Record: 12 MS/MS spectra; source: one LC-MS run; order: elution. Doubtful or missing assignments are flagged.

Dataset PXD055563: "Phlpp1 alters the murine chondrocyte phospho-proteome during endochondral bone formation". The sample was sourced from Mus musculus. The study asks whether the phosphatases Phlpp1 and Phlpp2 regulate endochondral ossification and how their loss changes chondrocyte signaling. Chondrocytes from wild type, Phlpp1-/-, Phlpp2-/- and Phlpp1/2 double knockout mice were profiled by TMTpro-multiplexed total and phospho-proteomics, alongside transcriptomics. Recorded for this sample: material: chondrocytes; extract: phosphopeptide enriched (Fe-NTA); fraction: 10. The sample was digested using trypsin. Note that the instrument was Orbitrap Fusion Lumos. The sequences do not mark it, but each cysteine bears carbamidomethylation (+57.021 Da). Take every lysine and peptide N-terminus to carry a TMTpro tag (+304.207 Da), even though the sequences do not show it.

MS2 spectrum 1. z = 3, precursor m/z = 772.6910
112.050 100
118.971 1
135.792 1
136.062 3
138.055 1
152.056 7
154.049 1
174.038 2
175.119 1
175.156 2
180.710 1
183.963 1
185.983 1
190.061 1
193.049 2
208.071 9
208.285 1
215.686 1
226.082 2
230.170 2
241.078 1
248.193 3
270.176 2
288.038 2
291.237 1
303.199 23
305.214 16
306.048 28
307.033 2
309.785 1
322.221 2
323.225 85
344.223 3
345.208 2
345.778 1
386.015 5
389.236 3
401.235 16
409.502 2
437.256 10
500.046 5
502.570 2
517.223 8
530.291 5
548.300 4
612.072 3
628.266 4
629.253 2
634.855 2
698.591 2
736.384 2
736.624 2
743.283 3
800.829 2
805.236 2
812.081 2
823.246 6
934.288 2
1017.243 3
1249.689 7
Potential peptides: not identified
Precursor neutral mass: 2315.051 Da

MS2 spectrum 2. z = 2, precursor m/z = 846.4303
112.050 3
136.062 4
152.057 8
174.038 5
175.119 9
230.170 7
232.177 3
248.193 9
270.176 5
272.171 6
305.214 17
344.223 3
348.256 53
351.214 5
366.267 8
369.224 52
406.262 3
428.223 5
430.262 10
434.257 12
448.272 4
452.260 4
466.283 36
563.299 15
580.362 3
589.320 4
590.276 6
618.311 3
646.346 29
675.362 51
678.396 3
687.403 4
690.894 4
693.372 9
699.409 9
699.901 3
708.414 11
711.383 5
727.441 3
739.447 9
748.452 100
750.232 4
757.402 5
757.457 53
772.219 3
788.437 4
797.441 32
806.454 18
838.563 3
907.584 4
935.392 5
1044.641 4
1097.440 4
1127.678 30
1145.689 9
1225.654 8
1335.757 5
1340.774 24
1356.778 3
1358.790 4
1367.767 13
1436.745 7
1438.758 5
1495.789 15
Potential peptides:
1) TKS[Phospho]HT[Phospho]PPR (confidence 98%)
Formula: C55[13C]14H118N16[15N]4O24P2
Explained intensity: 20%
Source protein: Serine/arginine repetitive matrix protein 2 (Srrm2, Q8BTI8)
Precursor neutral mass: 1690.846 Da
Order not fixed by the main ion series: S3-T5
Ions assigned:
112.050 3 ?
136.062 4 ?
152.057 8 ?
174.038 5 ?
175.119 9 y1
230.170 7 ?
232.177 3 ?
248.193 9 ?
270.176 5 ?
272.171 6 y2
305.214 17 intact tag
344.223 3 ?
348.256 53 ?
351.214 5 y3-18
366.267 8 ?
369.224 52 y3
406.262 3 b1
428.223 5 ?
430.262 10 ?
434.257 12 ?
448.272 4 ?
452.260 4 y4-98
466.283 36 ?
563.299 15 b4-17^2
580.362 3 ?
589.320 4 y5-98
590.276 6 ?
618.311 3 ?
646.346 29 ?
675.362 51 ?
678.396 3 ?
687.403 4 ?
690.894 4 ?
693.372 9 ?
699.409 9 ?
699.901 3 ?
708.414 11 ?
711.383 5 ?
727.441 3 ?
739.447 9 ?
748.452 100 ?
750.232 4 ?
757.402 5 ?
757.457 53 ?
772.219 3 ?
788.437 4 ?
797.441 32 p-98^2
806.454 18 ?
838.563 3 b2
907.584 4 b3-98
935.392 5 ?
1044.641 4 b4-98
1097.440 4 ?
1127.678 30 ?
1145.689 9 ?
1225.654 8 b5-98
1335.757 5 ?
1340.774 24 ?
1356.778 3 ?
1358.790 4 ?
1367.767 13 ?
1436.745 7 ?
1438.758 5 ?
1495.789 15 ?

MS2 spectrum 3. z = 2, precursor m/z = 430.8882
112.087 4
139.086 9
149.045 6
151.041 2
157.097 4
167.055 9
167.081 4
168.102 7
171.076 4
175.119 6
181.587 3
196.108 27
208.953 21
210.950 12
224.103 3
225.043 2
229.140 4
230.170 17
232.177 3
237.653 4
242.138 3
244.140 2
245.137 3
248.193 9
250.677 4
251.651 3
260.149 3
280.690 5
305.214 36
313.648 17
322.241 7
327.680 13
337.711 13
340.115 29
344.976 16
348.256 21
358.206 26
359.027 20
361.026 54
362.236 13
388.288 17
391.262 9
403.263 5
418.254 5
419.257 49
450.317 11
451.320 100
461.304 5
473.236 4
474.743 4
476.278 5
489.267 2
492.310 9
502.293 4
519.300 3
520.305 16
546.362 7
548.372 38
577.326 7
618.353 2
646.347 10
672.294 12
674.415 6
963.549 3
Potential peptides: unidentified
Precursor neutral mass: 859.762 Da

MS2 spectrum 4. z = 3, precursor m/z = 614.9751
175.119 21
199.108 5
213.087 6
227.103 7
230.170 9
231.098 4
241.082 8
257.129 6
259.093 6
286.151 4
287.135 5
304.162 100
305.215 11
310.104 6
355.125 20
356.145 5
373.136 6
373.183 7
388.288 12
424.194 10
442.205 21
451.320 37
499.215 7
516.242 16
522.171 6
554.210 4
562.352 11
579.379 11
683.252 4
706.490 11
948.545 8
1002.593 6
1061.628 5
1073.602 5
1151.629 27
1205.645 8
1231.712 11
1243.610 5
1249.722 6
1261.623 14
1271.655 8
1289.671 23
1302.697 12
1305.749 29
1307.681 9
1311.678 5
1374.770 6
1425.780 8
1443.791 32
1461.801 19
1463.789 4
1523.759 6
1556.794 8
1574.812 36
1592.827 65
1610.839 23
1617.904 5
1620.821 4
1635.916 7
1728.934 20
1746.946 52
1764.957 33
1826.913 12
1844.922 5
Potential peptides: not identified
Precursor neutral mass: 1841.903 Da

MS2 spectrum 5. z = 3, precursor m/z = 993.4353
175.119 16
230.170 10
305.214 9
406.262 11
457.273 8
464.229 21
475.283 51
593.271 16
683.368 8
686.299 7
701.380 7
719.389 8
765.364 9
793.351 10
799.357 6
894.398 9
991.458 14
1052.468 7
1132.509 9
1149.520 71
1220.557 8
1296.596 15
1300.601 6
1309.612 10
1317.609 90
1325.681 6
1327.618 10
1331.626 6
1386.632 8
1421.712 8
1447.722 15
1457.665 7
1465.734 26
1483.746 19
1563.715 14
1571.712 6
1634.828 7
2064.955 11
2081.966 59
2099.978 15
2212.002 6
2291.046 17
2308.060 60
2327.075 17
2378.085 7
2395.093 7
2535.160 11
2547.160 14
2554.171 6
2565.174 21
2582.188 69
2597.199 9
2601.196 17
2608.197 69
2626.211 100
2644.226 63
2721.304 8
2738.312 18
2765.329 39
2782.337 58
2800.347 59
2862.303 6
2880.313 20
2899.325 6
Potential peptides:
1) TS[Phospho]PEPQRENAS[Phospho]PAPGTTAEEAMSR (confidence 98%)
Formula: C109[13C]7H191N33[15N]2O50P2S
Explained intensity: 37%
Source protein: Large proline-rich protein BAG6 (Bag6, Q9Z1R2)
Precursor neutral mass: 2977.284 Da
Order not fixed by the main ion series: S2-E4, P5-E8, N9-S11, G15-T16, A18-E19, A21-S23
Ions assigned:
175.119 16 y1
230.170 10 ?
305.214 9 intact tag
406.262 11 b1
457.273 8 ?
464.229 21 y4
475.283 51 b2-98
593.271 16 y5
683.368 8 ?
686.299 7 ?
701.380 7 b4-98
719.389 8 ?
765.364 9 ?
793.351 10 y7
799.357 6 b4
894.398 9 y8
991.458 14 ?
1052.468 7 y10
1132.509 9 ?
1149.520 71 y11
1220.557 8 y12
1296.596 15 ?
1300.601 6 ?
1309.612 10 b8
1317.609 90 y13
1325.681 6 b9-98
1327.618 10 ?
1331.626 6 ?
1386.632 8 y14-98
1421.712 8 ?
1447.722 15 ?
1457.665 7 y15-98
1465.734 26 ?
1483.746 19 ?
1563.715 14 b11-98
1571.712 6 y16-98
1634.828 7 ?
2064.955 11 ?
2081.966 59 y20-98
2099.978 15 ?
2212.002 6 ?
2291.046 17 ?
2308.060 60 y22-98
2327.075 17 ?
2378.085 7 ?
2395.093 7 ?
2535.160 11 ?
2547.160 14 ?
2554.171 6 ?
2565.174 21 ?
2582.188 69 ?
2597.199 9 ?
2601.196 17 ?
2608.197 69 ?
2626.211 100 ?
2644.226 63 ?
2721.304 8 ?
2738.312 18 ?
2765.329 39 ?
2782.337 58 ?
2800.347 59 ?
2862.303 6 ?
2880.313 20 ?
2899.325 6 ?

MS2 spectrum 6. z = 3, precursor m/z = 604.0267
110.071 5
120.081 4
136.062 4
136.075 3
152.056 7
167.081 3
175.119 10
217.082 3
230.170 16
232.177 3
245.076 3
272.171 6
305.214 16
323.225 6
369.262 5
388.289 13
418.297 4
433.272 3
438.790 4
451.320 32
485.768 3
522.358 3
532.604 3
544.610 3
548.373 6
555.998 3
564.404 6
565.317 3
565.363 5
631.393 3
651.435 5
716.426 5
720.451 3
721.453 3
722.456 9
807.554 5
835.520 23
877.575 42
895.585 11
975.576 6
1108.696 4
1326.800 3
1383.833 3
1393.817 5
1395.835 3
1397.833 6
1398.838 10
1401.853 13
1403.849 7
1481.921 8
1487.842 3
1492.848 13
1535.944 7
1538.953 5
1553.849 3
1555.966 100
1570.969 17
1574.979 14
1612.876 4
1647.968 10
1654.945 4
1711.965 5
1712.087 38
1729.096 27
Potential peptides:
1) KAS[Phospho]PSSLK (confidence 80%)
2) KASPS[Phospho]SLK (confidence 10%)
Too few site-determining ions to place the modification firmly.
Source protein: Zinc finger protein 37 (Zfp37, P17141)
Precursor neutral mass: 1809.058 Da
Ions assigned (first sequence):
110.071 5 ?
120.081 4 ?
136.062 4 ?
136.075 3 ?
152.056 7 ?
167.081 3 ?
175.119 10 ?
217.082 3 ?
230.170 16 ?
232.177 3 ?
245.076 3 ?
272.171 6 ?
305.214 16 intact tag
323.225 6 ?
369.262 5 b1^2
388.289 13 ?
418.297 4 ?
433.272 3 ?
438.790 4 ?
451.320 32 y1
485.768 3 ?
522.358 3 ?
532.604 3 ?
544.610 3 ?
548.373 6 ?
555.998 3 ?
564.404 6 y2
565.317 3 ?
565.363 5 ?
631.393 3 b7-98^2
651.435 5 y3
716.426 5 ?
720.451 3 y4-18
721.453 3 ?
722.456 9 ?
807.554 5 ?
835.520 23 y5
877.575 42 b3-98
895.585 11 ?
975.576 6 y7-98
1108.696 4 ?
1326.800 3 ?
1383.833 3 ?
1393.817 5 ?
1395.835 3 ?
1397.833 6 ?
1398.838 10 ?
1401.853 13 ?
1403.849 7 ?
1481.921 8 ?
1487.842 3 ?
1492.848 13 ?
1535.944 7 ?
1538.953 5 ?
1553.849 3 ?
1555.966 100 ?
1570.969 17 ?
1574.979 14 ?
1612.876 4 ?
1647.968 10 ?
1654.945 4 ?
1711.965 5 ?
1712.087 38 ?
1729.096 27 ?

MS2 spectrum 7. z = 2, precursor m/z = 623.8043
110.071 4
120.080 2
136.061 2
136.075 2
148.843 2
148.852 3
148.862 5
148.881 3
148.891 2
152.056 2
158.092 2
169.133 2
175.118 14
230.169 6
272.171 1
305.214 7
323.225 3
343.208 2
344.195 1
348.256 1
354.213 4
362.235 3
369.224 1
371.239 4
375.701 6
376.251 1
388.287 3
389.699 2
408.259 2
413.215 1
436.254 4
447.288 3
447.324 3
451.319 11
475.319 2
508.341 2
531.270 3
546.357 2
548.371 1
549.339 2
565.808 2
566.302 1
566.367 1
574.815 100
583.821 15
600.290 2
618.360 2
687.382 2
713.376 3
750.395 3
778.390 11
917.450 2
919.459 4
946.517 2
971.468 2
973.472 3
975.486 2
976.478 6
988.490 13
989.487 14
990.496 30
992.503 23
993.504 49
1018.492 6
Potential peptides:
1) MLS[Phospho]CPVR (confidence 80%)
Precursor neutral mass: 1245.594 Da
Ions assigned:
110.071 4 ?
120.080 2 ?
136.061 2 ?
136.075 2 ?
148.843 2 ?
148.852 3 ?
148.862 5 ?
148.881 3 ?
148.891 2 ?
152.056 2 ?
158.092 2 y1-17
169.133 2 ?
175.118 14 y1
230.169 6 ?
272.171 1 ?
305.214 7 intact tag
323.225 3 ?
343.208 2 ?
344.195 1 ?
348.256 1 ?
354.213 4 y3-17
362.235 3 ?
369.224 1 ?
371.239 4 y3
375.701 6 ?
376.251 1 ?
388.287 3 ?
389.699 2 ?
408.259 2 a1
413.215 1 ?
436.254 4 b1
447.288 3 ?
447.324 3 ?
451.319 11 ?
475.319 2 ?
508.341 2 ?
531.270 3 y4
546.357 2 ?
548.371 1 ?
549.339 2 b2
565.808 2 ?
566.302 1 ?
566.367 1 ?
574.815 100 p-98^2
583.821 15 ?
600.290 2 y5-98
618.360 2 b3-98
687.382 2 ?
713.376 3 y6-98
750.395 3 ?
778.390 11 b4-98
917.450 2 ?
919.459 4 ?
946.517 2 ?
971.468 2 ?
973.472 3 ?
975.486 2 ?
976.478 6 ?
988.490 13 ?
989.487 14 ?
990.496 30 ?
992.503 23 ?
993.504 49 ?
1018.492 6 ?

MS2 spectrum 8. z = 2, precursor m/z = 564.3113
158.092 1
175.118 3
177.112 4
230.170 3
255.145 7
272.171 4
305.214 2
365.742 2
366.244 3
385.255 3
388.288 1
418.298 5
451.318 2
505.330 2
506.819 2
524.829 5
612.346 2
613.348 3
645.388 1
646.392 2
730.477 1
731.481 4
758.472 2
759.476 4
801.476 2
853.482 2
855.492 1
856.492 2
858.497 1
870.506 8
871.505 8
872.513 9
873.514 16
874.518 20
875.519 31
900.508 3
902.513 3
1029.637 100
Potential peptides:
1) ISAS[Phospho]LPR (confidence 85%)
Formula: C40[13C]7H84N11[15N]2O16P
Explained intensity: 12%
Source protein: LIM domain only 7 (Lmo7, A0AAQ4VMW3)
Precursor neutral mass: 1126.608 Da
Order not fixed by the main ion series: A3-S4
Ions assigned:
158.092 1 y1-17
175.118 3 y1
177.112 4 ?
230.170 3 ?
255.145 7 y2-17
272.171 4 y2
305.214 2 intact tag
365.742 2 ?
366.244 3 ?
385.255 3 y3
388.288 1 ?
418.298 5 b1
451.318 2 ?
505.330 2 b2
506.819 2 ?
524.829 5 ?
612.346 2 y6-98
613.348 3 ?
645.388 1 b4-98
646.392 2 ?
730.477 1 ?
731.481 4 ?
758.472 2 b5-98
759.476 4 ?
801.476 2 ?
853.482 2 ?
855.492 1 ?
856.492 2 ?
858.497 1 ?
870.506 8 ?
871.505 8 ?
872.513 9 ?
873.514 16 ?
874.518 20 ?
875.519 31 ?
900.508 3 ?
902.513 3 ?
1029.637 100 ?

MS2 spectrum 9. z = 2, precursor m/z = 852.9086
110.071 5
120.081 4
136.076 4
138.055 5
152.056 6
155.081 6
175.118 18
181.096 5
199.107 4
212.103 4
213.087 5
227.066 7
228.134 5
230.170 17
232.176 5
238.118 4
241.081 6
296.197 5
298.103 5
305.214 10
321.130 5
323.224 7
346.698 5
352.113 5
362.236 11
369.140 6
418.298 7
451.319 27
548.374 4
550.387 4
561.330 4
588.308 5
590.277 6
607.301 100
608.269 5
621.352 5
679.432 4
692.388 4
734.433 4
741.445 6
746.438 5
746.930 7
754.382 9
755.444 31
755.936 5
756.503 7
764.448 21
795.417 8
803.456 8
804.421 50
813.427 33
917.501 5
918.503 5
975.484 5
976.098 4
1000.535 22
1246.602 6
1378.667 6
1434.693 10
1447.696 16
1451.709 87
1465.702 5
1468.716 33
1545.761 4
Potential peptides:
1) GPSSGLNT[Phospho]PGMFR (confidence 80%)
Precursor neutral mass: 1703.803 Da
Ions assigned:
110.071 5 ?
120.081 4 imm(F)
136.076 4 ?
138.055 5 ?
152.056 6 ?
155.081 6 ?
175.118 18 y1
181.096 5 ?
199.107 4 ?
212.103 4 ?
213.087 5 ?
227.066 7 ?
228.134 5 ?
230.170 17 ?
232.176 5 ?
238.118 4 ?
241.081 6 ?
296.197 5 ?
298.103 5 ?
305.214 10 intact tag
321.130 5 ?
323.224 7 ?
346.698 5 ?
352.113 5 ?
362.236 11 b1
369.140 6 ?
418.298 7 ?
451.319 27 ?
548.374 4 ?
550.387 4 ?
561.330 4 ?
588.308 5 ?
590.277 6 y5-17
607.301 100 y5
608.269 5 ?
621.352 5 ?
679.432 4 ?
692.388 4 ?
734.433 4 ?
741.445 6 ?
746.438 5 ?
746.930 7 ?
754.382 9 ?
755.444 31 ?
755.936 5 ?
756.503 7 ?
764.448 21 ?
795.417 8 ?
803.456 8 b6
804.421 50 ?
813.427 33 ?
917.501 5 b7
918.503 5 b7 isotope
975.484 5 ?
976.098 4 ?
1000.535 22 b8-98
1246.602 6 ?
1378.667 6 ?
1434.693 10 ?
1447.696 16 ?
1451.709 87 ?
1465.702 5 ?
1468.716 33 ?
1545.761 4 ?

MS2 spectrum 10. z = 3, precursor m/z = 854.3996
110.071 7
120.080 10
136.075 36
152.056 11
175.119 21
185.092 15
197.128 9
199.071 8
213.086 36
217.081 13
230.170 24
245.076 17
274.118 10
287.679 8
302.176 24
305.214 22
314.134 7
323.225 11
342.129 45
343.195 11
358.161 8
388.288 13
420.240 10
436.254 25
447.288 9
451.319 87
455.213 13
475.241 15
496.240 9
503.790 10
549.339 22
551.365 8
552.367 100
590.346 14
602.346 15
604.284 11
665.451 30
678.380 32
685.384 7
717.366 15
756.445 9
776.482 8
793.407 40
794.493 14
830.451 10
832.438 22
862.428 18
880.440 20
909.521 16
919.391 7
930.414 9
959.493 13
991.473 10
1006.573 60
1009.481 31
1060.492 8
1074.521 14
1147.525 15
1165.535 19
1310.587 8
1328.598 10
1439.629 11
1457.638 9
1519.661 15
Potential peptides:
1) MLEDSESS[Phospho]YEPDELTK (confidence 55%)
2) MLEDSES[Phospho]SYEPDELTK (confidence 45%)
Too few site-determining ions to place the modification firmly.
Precursor neutral mass: 2560.177 Da
Ions assigned (first sequence):
110.071 7 ?
120.080 10 ?
136.075 36 imm(Y)
152.056 11 ?
175.119 21 ?
185.092 15 int. PD-28
197.128 9 ?
199.071 8 int. SE-18
213.086 36 int. PD
217.081 13 int. SE
230.170 24 ?
245.076 17 int. ED
274.118 10 ?
287.679 8 ?
302.176 24 ?
305.214 22 intact tag
314.134 7 ?
323.225 11 ?
342.129 45 int. EPD
343.195 11 ?
358.161 8 int. LED
388.288 13 ?
420.240 10 ?
436.254 25 b1
447.288 9 ?
451.319 87 y1
455.213 13 int. PDEL
475.241 15 ?
496.240 9 ?
503.790 10 y6^2
549.339 22 b2
551.365 8 ?
552.367 100 y2
590.346 14 ?
602.346 15 ?
604.284 11 ?
665.451 30 y3
678.380 32 b3
685.384 7 ?
717.366 15 ?
756.445 9 ?
776.482 8 y4-18
793.407 40 b4
794.493 14 y4
830.451 10 ?
832.438 22 ?
862.428 18 b5-18
880.440 20 b5
909.521 16 y5
919.391 7 ?
930.414 9 ?
959.493 13 ?
991.473 10 b6-18
1006.573 60 y6
1009.481 31 b6
1060.492 8 ?
1074.521 14 ?
1147.525 15 ?
1165.535 19 b8-98
1310.587 8 ?
1328.598 10 b9-98
1439.629 11 ?
1457.638 9 b10-98
1519.661 15 ?

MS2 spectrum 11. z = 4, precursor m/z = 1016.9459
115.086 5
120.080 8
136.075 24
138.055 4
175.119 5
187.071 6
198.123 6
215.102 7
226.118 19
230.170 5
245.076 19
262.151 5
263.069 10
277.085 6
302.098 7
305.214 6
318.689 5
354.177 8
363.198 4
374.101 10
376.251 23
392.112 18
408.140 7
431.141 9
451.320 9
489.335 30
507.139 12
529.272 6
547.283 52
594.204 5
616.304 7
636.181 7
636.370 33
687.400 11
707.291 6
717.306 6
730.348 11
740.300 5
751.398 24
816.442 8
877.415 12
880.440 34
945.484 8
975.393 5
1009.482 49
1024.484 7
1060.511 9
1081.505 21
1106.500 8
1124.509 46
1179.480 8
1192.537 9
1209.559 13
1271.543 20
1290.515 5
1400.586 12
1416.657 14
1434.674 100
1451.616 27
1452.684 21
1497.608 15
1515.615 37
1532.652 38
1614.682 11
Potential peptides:
1) ALM[Oxidation]DEEDM[Oxidation]EDVVDADEYLIPQQGFFNS[Phospho]PSTSR (confidence 99%)
Formula: C164[13C]7H260N39[15N]2O67PS2
Explained intensity: 90%
Source protein: Epidermal growth factor receptor (Egfr, Q01279)
Precursor neutral mass: 4063.754 Da
Order not fixed by the main ion series: V12-I19, P20-Q22, G23-F24, F25-S27, P28-S29
Ions assigned:
115.086 5 ?
120.080 8 imm(F)
136.075 24 imm(Y)
138.055 4 ?
175.119 5 y1
187.071 6 int. DA
198.123 6 int. PQ-28
215.102 7 int. DV
226.118 19 int. PQ
230.170 5 ?
245.076 19 int. DE
262.151 5 y2
263.069 10 int. M[Oxidation]D
277.085 6 int. M[Oxidation]E
302.098 7 int. DAD
305.214 6 intact tag
318.689 5 ?
354.177 8 int. PQQ
363.198 4 y3
374.101 10 int. M[Oxidation]DE-18
376.251 23 b1
392.112 18 int. M[Oxidation]DE
408.140 7 int. DEY
431.141 9 int. DADE
451.320 9 ?
489.335 30 b2
507.139 12 int. DM[Oxidation]ED
529.272 6 y5-18
547.283 52 y5
594.204 5 ?
616.304 7 y6-98
636.181 7 ?
636.370 33 b3
687.400 11 b4-64
707.291 6 ?
717.306 6 ?
730.348 11 y7-98
740.300 5 ?
751.398 24 b4
816.442 8 b5-64
877.415 12 y8-98
880.440 34 b5
945.484 8 b6-64
975.393 5 y8
1009.482 49 b6
1024.484 7 y9-98
1060.511 9 b7-64
1081.505 21 y10-98
1106.500 8 b7-18
1124.509 46 b7
1179.480 8 y10
1192.537 9 ?
1209.559 13 y11-98
1271.543 20 b8
1290.515 5 y11-17
1400.586 12 b9
1416.657 14 ?
1434.674 100 y13-98
1451.616 27 b10-64
1452.684 21 ?
1497.608 15 b10-18
1515.615 37 b10
1532.652 38 y13
1614.682 11 b11

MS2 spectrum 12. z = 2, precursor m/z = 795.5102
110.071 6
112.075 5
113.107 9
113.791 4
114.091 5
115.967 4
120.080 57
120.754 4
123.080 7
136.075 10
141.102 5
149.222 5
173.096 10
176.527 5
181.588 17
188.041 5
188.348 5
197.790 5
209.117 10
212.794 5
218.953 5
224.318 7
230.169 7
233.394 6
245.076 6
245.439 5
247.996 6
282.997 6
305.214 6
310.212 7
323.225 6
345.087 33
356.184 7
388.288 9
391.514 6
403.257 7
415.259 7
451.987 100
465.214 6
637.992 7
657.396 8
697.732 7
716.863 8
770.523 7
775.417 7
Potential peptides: no peptide assigned
Precursor neutral mass: 1589.006 Da